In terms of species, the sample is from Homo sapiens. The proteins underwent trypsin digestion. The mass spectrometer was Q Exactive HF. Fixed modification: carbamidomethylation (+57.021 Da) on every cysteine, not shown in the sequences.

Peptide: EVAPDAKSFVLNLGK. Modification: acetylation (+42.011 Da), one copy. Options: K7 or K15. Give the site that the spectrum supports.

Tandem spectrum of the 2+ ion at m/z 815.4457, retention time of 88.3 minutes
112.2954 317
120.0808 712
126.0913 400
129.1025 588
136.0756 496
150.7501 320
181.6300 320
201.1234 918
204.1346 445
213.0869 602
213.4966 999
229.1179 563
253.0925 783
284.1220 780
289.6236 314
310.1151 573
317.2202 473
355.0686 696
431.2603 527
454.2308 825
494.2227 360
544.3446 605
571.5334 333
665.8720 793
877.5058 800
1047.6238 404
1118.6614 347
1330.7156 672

The modification must be on K7, not on K15, to fit y4 at 431.2603, y5 at 544.3446 and y8 at 877.5058. Modification site K7, peptide EVAPDAK(ac)SFVLNLGK.

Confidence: 0.99
Assignments: 201.1234 a2 | 454.2308 internal PDAK(ac) | 877.5058 y8 | 665.8720 y12(2+) | 284.1220 internal APD | 120.0808 imm. F | 1330.7156 y12 | 544.3446 y5 | 213.0869 internal PD | 129.1025 y1-H2O | 229.1179 b2 | 431.2603 y4 | 317.2202 y3 | 204.1346 y2 | 1047.6238 y9 | 126.0913 imm. K(ac)-NH3 | 494.2227 b5-H2O | 1118.6614 y10